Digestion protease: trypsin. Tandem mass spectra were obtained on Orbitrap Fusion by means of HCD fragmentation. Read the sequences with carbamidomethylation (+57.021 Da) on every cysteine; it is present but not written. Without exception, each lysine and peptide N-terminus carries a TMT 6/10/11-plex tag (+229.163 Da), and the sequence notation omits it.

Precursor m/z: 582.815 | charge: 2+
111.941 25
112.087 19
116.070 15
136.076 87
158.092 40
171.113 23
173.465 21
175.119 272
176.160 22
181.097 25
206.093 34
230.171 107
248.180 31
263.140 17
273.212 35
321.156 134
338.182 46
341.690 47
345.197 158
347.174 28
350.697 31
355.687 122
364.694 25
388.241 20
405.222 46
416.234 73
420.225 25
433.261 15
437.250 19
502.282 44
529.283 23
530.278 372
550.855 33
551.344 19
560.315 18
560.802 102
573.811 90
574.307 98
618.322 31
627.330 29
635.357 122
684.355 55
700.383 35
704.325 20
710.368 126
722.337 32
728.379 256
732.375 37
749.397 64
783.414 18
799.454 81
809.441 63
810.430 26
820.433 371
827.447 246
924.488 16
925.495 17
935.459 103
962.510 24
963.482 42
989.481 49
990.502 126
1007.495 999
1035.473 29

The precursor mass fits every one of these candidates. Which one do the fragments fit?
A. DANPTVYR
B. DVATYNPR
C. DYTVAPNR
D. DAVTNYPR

A. Count the b and y ions that match: 13 for A, 4 for B, 4 for C and 6 for D.

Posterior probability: 0.99
Interpreted peaks: {"immonium R-17": 112.087, "immonium Y": 136.076, "y1-17": 158.092, "y1": 175.119, "cleaved tag": 230.171, "internal VY": 263.140, "y2-17": 321.156, "y2": 338.182, "b1": 345.197, "a2": 388.241, "b2": 416.234, "y3-17": 420.225, "y3": 437.250, "a3": 502.282, "b3": 530.278, "prec-18^2": 573.811, "prec-17^2": 574.307, "y5-17": 618.322, "b4": 627.330, "y5": 635.357, "a5": 700.383, "b5-18": 710.368, "b5": 728.379, "y6-17": 732.375, "y6": 749.397, "a6": 799.454, "b6-18": 809.441, "y7": 820.433, "b6": 827.447, "a7": 962.510, "b7": 990.502}